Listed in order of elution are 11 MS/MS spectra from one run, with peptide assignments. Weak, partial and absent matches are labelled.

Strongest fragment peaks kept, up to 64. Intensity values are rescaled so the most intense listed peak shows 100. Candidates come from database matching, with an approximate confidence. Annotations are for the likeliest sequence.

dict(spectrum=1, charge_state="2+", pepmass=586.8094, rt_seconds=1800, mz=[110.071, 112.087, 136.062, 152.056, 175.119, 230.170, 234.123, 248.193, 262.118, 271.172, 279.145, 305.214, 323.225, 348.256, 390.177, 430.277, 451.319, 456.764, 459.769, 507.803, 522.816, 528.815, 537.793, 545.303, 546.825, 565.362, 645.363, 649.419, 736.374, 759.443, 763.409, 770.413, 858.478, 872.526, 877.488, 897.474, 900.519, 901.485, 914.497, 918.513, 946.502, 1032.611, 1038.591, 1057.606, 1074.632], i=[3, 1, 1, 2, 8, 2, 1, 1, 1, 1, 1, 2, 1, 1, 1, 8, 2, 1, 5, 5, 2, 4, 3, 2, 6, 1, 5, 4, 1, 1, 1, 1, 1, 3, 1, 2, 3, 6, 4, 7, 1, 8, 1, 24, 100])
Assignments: 175.12 = y1 +R | 430.28 = y4 +AAL | 545.30 = y5 +D | 271.17 = y2-NH3 | 645.36 = b3-H3PO4 | 900.52 = b6-H3PO4 | 112.09 = immonium R-NH3 | 305.21 = tag ion
Rank 1: [TMTpro]-S[Phospho]RDAALR
How sure: 75%
Alternatives: none in contention

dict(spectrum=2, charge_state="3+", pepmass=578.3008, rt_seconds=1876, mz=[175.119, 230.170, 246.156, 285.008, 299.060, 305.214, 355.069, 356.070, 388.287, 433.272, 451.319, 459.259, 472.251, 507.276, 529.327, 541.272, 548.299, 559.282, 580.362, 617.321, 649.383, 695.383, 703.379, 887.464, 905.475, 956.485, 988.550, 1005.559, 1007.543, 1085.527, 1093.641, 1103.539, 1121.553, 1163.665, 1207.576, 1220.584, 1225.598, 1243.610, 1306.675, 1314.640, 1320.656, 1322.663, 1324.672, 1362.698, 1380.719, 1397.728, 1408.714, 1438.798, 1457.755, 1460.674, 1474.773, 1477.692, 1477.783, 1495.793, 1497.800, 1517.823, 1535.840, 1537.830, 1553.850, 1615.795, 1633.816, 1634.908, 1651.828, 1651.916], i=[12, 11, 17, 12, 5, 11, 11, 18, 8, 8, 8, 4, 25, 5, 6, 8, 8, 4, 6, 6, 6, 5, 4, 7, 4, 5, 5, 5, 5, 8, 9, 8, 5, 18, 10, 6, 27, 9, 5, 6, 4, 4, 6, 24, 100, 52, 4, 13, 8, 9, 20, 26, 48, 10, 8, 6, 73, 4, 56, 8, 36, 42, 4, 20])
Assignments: 175.12 = y1 +R | 246.16 = y2 +A | 472.25 = y4 +PE | 433.27 = b1 +[TMTpro]-Q | 541.27 = y5-H3PO4 | 1225.60 = y8-H2O | 1163.67 = b6-H3PO4 | 695.38 = b8-H3PO4 2+ | 305.21 = tag ion
Rank 1: [TMTpro]-QGK[TMTpro]GDS[Phospho]PEAR
How sure: 90%
Alternatives: none in contention

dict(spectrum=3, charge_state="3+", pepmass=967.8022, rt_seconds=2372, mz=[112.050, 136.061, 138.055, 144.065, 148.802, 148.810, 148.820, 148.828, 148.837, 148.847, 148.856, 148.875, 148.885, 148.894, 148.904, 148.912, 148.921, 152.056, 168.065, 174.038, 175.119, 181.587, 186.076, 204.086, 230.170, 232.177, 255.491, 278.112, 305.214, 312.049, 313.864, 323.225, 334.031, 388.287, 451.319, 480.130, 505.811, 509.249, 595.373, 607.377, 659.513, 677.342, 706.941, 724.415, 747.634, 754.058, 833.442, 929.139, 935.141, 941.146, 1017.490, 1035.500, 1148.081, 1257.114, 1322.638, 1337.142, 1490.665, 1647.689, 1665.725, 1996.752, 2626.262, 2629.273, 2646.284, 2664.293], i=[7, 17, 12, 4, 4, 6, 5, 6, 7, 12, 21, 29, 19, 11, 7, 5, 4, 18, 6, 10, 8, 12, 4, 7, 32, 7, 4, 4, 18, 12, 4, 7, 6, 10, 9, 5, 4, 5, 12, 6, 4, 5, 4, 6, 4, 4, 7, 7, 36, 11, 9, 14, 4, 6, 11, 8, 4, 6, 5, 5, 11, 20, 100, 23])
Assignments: 451.32 = y1 +K[TMTpro] | 595.37 = y3 +GS | 724.42 = y4 +E | 677.34 = b4 | 833.44 = b5 +R | 1017.49 = b7-H3PO4 | 509.25 = b7-H3PO4 2+ | 1647.69 = b12-H3PO4 | 935.14 = prec-H3PO4 3+ | 305.21 = tag ion
Rank 1: [TMTpro]-GEGERS[Phospho]DEENEEK[TMTpro]EGSK[TMTpro]
How sure: 80%
Alternatives: none in contention

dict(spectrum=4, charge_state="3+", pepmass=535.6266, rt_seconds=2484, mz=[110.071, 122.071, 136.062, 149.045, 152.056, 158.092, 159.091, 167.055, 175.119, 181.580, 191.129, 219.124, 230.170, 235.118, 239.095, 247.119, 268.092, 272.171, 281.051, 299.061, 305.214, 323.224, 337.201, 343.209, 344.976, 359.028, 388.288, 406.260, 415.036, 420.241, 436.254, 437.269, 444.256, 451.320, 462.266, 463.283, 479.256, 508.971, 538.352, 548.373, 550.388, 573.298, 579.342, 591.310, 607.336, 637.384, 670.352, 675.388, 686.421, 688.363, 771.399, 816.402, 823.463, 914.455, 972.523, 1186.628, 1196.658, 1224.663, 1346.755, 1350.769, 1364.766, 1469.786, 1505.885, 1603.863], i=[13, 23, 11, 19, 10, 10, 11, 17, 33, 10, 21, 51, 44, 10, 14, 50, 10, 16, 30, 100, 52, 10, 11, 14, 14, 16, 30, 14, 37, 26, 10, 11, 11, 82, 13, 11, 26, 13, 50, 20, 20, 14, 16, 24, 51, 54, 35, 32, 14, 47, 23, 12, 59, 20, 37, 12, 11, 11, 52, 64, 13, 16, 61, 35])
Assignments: nothing assigned
Rank 1: not identified

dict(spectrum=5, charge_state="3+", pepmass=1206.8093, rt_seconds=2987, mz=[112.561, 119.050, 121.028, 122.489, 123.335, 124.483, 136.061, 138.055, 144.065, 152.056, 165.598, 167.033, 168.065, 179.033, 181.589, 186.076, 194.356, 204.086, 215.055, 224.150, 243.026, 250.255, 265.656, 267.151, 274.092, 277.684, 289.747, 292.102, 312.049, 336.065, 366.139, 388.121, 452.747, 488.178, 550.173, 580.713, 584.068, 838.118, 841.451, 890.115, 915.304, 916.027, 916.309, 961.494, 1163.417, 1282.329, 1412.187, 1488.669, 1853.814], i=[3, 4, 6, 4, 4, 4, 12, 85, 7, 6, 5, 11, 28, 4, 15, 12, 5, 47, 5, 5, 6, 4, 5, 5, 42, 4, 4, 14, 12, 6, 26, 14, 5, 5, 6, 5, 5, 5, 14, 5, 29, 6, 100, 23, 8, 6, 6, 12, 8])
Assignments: nothing assigned
Rank 1: not identified

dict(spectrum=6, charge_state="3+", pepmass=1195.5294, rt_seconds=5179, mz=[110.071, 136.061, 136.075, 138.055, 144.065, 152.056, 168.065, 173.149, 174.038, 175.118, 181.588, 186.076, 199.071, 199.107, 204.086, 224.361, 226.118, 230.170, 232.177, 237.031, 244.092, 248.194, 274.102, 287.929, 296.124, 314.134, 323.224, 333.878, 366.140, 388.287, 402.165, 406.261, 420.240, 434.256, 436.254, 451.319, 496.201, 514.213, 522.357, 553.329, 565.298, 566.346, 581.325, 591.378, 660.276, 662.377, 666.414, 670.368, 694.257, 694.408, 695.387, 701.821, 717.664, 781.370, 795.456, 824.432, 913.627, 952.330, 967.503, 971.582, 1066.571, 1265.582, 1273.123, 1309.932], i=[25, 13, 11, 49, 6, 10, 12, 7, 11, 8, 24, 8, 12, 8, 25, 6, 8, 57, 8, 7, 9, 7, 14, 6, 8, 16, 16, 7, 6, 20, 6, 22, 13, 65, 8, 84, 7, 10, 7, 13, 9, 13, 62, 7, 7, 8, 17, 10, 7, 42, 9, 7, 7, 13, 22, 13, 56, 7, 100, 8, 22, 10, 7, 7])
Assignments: nothing assigned
Rank 1: no reliable match

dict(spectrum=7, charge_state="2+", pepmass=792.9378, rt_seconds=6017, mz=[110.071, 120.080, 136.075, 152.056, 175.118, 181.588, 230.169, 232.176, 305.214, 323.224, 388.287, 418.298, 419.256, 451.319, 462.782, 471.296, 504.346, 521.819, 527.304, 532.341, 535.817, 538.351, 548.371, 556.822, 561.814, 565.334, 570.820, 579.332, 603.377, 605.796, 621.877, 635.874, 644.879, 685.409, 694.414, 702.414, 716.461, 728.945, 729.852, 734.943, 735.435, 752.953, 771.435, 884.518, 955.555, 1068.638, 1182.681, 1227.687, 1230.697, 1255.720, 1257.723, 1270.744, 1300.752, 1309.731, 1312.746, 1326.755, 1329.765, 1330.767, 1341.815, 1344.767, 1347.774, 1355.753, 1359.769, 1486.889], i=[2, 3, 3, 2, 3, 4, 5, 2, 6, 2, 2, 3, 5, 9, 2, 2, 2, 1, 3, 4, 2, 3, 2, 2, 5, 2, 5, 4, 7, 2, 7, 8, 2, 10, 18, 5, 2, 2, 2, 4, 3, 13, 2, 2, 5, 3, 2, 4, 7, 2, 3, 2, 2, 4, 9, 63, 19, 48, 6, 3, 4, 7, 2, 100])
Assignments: 702.41 = y6 | 419.26 = b1 +[TMTpro]-N | 532.34 = b2 +L | 603.38 = b3 +A | 716.46 = b4 +L | 771.44 = y7-H3PO4 | 884.52 = y8-H3PO4 | 955.56 = y9-H3PO4 | 1068.64 = y10-H3PO4 | 471.30 = b6-H3PO4 2+ | 535.82 = b7-H3PO4 2+ | 579.33 = b8-H3PO4 2+ | 1270.74 = b9-H3PO4 | 635.87 = b9-H3PO4 2+ | 685.41 = b10-H3PO4 2+ | 504.35 = a2 | 305.21 = tag ion
Rank 1: [TMTpro]-NLALS[Phospho]RESLVV
How sure: 90%
Alternatives: none in contention

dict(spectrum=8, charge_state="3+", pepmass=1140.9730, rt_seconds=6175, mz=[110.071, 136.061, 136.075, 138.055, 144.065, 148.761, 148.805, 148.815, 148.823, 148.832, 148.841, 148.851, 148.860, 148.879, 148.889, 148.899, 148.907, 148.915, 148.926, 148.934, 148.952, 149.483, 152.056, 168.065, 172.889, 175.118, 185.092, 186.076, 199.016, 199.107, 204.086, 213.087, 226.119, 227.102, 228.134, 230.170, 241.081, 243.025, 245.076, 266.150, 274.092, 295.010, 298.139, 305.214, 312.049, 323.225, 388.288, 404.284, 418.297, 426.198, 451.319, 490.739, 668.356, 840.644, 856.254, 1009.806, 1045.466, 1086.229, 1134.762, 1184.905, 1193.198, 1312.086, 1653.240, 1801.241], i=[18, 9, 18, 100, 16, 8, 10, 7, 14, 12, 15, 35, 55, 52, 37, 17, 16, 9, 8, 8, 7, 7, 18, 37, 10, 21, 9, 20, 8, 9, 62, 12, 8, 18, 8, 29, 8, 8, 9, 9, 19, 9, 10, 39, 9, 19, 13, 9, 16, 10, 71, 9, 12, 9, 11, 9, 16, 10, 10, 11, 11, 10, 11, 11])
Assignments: nothing assigned
Rank 1: unknown

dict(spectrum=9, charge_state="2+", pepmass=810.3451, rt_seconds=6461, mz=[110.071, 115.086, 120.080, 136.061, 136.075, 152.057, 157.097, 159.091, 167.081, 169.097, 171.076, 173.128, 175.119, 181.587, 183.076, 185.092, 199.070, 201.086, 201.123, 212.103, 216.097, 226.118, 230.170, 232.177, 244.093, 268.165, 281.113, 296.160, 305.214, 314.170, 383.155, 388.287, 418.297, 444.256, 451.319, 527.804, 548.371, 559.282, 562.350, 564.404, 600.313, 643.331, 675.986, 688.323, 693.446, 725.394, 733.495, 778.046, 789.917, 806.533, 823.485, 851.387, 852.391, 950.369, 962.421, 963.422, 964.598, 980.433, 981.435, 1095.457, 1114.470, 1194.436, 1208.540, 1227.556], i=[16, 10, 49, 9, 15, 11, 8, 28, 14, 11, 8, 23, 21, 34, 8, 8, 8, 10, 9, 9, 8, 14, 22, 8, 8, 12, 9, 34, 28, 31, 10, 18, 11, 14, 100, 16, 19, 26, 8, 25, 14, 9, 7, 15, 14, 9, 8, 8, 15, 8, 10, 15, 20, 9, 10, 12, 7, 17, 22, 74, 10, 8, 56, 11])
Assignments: 175.12 = y1 +R | 201.09 = b2 +[Acetyl]-AS | 314.17 = b3 +I | 963.42 = b8 | 444.26 = y4-H3PO4 | 559.28 = y5-H3PO4 | 688.32 = y6-H3PO4 | 851.39 = y7-H3PO4 | 980.43 = y8-H3PO4 | 1095.46 = y9-H3PO4 | 1208.54 = y10-H3PO4 | 183.08 = b2-H2O | 296.16 = b3-H2O | 136.08 = immonium Y
Rank 1: [Acetyl]-ASILDEYEDS[Phospho]LSR
How sure: 55%
Alternatives: [Acetyl]-ASILDEYEDSLS[Phospho]R (prob. 45%)
Too few site-determining ions to place the modification firmly.

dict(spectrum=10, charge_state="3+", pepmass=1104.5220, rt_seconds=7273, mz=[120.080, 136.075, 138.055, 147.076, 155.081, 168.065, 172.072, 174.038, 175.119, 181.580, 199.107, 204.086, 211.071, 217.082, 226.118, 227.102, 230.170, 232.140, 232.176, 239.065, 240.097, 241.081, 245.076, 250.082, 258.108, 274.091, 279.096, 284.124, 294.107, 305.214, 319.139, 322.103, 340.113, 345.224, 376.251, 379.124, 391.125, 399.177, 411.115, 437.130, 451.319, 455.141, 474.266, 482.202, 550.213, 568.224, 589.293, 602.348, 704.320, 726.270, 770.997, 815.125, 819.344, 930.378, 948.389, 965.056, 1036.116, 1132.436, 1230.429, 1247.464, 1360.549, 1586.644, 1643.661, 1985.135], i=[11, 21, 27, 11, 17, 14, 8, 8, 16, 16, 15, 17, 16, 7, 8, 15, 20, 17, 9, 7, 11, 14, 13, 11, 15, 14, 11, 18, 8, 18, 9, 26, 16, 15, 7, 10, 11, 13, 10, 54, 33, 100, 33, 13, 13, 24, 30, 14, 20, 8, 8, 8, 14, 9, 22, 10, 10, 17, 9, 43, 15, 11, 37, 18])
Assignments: nothing assigned
Rank 1: unknown

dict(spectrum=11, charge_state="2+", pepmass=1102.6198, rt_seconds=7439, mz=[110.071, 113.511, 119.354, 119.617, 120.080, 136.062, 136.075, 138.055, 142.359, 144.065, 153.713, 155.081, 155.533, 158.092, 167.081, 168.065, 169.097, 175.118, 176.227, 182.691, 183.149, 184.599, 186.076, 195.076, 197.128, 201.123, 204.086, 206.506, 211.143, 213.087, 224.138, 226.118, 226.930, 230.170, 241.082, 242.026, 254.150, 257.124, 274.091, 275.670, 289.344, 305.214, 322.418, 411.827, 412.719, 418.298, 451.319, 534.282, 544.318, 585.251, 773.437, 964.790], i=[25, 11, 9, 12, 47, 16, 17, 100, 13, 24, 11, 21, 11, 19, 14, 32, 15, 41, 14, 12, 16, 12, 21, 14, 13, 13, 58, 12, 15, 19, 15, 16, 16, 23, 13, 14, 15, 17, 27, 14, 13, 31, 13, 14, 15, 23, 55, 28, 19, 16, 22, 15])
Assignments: nothing assigned
Rank 1: no reliable match

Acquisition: The origin of the sample is Mus musculus. Recorded for this sample: material: chondrocytes; extract: phosphopeptide enriched (Fe-NTA); fraction: 08. enzyme=trypsin. Instrument | Orbitrap Fusion Lumos.